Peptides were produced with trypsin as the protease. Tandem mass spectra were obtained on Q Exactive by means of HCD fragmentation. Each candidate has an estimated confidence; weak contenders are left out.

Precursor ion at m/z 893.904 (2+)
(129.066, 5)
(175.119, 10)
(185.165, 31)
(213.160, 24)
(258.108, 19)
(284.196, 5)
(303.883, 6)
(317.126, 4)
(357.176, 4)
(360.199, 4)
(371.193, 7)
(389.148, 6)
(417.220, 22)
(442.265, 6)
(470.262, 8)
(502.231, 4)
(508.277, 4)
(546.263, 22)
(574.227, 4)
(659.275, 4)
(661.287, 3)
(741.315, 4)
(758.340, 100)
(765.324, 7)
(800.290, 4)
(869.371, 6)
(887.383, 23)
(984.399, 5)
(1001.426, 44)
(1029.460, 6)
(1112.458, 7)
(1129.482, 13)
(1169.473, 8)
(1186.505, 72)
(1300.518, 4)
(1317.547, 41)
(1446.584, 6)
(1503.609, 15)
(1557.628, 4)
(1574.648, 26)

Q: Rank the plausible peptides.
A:
* LVAGEMGQNEPDQ(+0.98)GGQR (prob. 99%)

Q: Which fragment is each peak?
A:
175.119: y1
360.199: y3
417.220: y4
546.263: y5
661.287: y6
758.340: y7
887.383: y8
1001.426: y9
1129.482: y10
1186.505: y11
1317.547: y12
659.275: y12^2
1446.584: y13
1503.609: y14
1574.648: y15
213.160: b2
284.196: b3
470.262: b5
1029.460: b10
741.315: y7-17
869.371: y8-18
984.399: y9-17
1112.458: y10-17
1169.473: y11-17
1300.518: y12-17
1557.628: y15-17
185.165: a2
442.265: a5
129.066: internal-AG
258.108: internal-AGE
317.126: internal-MGQ
357.176: internal-VAGE
389.148: internal-AGEM

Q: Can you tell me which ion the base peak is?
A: m/z: 758.340 | Ion: y7 | Description: the last 7 residues (PDQGGQR), charge 1+